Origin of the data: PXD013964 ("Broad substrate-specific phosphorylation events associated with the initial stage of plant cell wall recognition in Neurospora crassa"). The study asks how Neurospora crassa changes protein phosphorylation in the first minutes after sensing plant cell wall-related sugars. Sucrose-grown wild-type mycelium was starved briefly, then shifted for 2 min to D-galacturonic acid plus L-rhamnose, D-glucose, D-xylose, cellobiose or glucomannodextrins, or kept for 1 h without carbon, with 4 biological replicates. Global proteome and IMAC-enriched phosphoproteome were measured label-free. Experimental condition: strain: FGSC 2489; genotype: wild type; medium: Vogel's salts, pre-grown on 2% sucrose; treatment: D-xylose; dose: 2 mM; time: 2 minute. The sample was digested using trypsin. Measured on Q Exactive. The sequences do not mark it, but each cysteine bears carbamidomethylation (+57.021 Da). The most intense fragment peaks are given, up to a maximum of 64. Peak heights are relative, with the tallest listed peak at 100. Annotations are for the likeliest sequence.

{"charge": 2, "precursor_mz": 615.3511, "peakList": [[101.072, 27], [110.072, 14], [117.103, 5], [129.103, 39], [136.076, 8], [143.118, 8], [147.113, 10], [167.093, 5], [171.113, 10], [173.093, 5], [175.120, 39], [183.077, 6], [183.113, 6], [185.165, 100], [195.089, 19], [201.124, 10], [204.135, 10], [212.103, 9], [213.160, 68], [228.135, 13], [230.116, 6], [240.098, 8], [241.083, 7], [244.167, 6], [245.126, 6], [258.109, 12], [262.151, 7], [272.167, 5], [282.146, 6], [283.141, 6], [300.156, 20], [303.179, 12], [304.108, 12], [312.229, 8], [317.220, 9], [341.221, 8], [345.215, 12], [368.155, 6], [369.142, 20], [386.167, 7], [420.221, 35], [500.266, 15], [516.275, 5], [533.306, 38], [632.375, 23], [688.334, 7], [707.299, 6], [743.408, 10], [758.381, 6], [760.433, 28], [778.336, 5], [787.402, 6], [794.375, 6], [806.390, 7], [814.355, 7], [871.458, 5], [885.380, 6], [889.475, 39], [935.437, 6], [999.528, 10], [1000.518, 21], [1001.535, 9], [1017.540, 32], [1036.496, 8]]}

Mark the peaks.
101.072 immonium Q, 143.118 internal LG-28, 171.113 internal LG, 175.120 y1, 185.165 a2, 213.160 b2, 228.135 internal VQ, 230.116 internal QE-28, 240.098 internal QE-18, 245.126 y2-17, 258.109 internal QE, 262.151 y2, 341.221 b3, 368.155 internal QEQ-18, 386.167 internal QEQ, 420.221 y4, 500.266 y9-18^2+, 516.275 y5-17, 533.306 y5, 632.375 y6, 743.408 y7-17, 760.433 y7, 871.458 y8-18, 889.475 y8, 999.528 y9-18, 1000.518 y9-17, 1017.540 y9

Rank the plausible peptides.
IVQEQVLGTSR 0.90

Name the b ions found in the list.
b2 and b3.